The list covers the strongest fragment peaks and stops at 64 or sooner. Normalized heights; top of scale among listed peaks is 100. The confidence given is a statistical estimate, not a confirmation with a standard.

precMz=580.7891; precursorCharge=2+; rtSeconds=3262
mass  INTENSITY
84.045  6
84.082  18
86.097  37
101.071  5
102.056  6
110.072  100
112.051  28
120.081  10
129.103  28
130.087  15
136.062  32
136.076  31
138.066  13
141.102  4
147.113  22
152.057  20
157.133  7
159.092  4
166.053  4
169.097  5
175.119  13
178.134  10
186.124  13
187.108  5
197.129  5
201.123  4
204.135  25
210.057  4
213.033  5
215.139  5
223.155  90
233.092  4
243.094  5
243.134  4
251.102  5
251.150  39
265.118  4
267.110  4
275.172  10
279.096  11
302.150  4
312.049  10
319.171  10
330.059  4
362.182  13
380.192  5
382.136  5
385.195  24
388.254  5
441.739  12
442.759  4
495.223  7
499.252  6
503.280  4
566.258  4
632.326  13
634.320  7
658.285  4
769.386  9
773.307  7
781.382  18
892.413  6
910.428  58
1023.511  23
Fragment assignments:
immonium E-18 84.045
immonium L/I 86.097
immonium E 102.056
immonium H 110.072
immonium F 120.081
internal SV-18 169.097
y1 175.119
internal SV 187.108
internal IE-28 215.139
a2 223.155
internal IE 243.134
b2 251.150
y3-17 302.150
y3 319.171
b3-18 362.182
b3 380.192
y6 634.320
y7 781.382
y8-18 892.413
y8 910.428
y9 1023.511
Possible peptides:
#1 HIEFSVEGSR: 0.99
Modified residues: none | Formula: C50H77N15O17 | Calculated mass: 1159.5622 Da | Explained intensity: 50% | Backbone bonds with an ion: 6 of 9 | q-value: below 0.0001 | Protein match: NADPH--cytochrome P450 reductase (emb-8, Q09590) | Organism: Caenorhabditis elegans | Precursor neutral mass: 1159.564 Da

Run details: The study's record names Caenorhabditis elegans and Homo sapiens. The digest was prepared with trypsin. Instrument: Q Exactive HF (fragmentation by HCD).